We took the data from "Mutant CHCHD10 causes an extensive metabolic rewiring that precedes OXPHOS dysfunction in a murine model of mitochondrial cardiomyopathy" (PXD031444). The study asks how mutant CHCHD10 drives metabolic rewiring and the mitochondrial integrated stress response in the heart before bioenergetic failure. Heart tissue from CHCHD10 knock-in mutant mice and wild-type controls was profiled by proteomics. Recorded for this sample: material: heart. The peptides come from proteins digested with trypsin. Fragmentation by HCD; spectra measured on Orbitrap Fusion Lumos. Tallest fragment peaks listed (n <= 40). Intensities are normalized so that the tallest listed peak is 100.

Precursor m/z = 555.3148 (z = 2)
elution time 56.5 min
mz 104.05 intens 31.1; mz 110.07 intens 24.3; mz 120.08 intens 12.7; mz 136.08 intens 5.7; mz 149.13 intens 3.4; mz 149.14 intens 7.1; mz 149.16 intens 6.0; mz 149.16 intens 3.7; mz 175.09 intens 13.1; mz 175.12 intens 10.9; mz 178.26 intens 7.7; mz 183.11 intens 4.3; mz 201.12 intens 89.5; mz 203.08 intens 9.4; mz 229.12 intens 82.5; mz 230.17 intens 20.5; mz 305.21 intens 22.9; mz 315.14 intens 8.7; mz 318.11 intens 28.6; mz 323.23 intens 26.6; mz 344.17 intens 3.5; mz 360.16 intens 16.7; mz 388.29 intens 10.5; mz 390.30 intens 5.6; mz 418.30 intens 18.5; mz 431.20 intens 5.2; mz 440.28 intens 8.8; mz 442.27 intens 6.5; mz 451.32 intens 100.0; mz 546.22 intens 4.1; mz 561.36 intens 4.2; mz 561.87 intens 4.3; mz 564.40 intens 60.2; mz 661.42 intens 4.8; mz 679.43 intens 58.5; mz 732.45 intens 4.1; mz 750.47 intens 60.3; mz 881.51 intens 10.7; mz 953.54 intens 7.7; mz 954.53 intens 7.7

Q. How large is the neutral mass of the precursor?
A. In daltons, 1108.615, from (m/z − 1.00728) × 2.

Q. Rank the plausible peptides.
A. DLMADLK(tmtpro) - high

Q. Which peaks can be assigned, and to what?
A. Imm-M 104.05, MA-CO internal 175.09, a2 201.12, MA internal 203.08, b2 229.12, cleaved tag 305.21, MAD internal 318.11, b3 360.16, b4 431.20, y1 451.32, b5 546.22, y2 564.40, y3-H2O 661.42, y3 679.43, y4-H2O 732.45, y4 750.47, y5 881.51

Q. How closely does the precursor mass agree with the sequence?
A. A theoretical m/z of 555.3134 puts the error at +2.5 ppm.